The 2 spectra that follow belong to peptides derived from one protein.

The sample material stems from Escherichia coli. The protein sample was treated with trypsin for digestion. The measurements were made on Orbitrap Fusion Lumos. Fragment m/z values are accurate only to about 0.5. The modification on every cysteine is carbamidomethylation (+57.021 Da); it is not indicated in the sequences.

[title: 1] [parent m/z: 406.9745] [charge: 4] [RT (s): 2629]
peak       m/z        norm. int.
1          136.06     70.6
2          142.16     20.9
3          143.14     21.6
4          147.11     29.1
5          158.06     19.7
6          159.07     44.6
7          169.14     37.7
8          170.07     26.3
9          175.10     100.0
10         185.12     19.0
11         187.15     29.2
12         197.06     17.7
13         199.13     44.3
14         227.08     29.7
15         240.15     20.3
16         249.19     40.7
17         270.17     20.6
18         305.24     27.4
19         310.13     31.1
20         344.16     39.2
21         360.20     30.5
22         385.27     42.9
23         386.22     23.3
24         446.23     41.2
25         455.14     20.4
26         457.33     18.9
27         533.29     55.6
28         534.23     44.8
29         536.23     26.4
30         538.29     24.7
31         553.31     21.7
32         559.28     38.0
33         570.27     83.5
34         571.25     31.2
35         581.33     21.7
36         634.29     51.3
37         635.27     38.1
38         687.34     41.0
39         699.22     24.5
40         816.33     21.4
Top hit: RLGQDAAPEKLGVDR (confidence 99%)
Marked peaks: 136.06 = b2^2 | 158.06 = y1-NH3 | 175.10 = y1 | 270.17 = b2 | 305.24 = y8^3 | 310.13 = b3-NH3 | 344.16 = y6^2 | 446.23 = y4 | 455.14 = b4 | 457.33 = y8^2 | 553.31 = b5-NH3 | 559.28 = y5 | 570.27 = b5 | 571.25 = b5 M+1 | 581.33 = b11-H2O^2 | 687.34 = y6 | 816.33 = y7

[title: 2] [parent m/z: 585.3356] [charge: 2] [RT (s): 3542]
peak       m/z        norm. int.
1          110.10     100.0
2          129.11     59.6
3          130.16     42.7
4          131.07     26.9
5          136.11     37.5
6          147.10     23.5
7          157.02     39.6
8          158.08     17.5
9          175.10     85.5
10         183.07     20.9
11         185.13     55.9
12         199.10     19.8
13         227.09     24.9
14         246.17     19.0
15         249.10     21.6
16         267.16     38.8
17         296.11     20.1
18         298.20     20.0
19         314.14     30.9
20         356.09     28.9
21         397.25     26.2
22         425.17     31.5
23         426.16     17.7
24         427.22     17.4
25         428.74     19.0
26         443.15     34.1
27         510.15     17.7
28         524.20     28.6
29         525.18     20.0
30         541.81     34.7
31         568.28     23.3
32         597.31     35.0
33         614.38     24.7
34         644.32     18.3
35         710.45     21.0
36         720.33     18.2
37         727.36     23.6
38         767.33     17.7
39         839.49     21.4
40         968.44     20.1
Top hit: SPEEIAVLRR (confidence 99%)
Marked peaks: 157.02 = a2 or y1-H2O | 175.10 = y1 | 185.13 = b2 | 296.11 = b3-H2O | 314.14 = b3 | 425.17 = b4-H2O | 428.74 = y7^2 | 443.15 = b4 | 541.81 = y9^2 | 614.38 = y5 | 710.45 = y6-NH3 | 727.36 = y6 | 839.49 = b8 or y7-NH3

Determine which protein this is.
Xaa-Pro aminopeptidase (pepP, P15034).

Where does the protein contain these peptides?
RLGQDAAPEKLGVDR (93-107), SPEEIAVLRR (178-187).

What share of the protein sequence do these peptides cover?
25 of 441 amino acid residues (6%).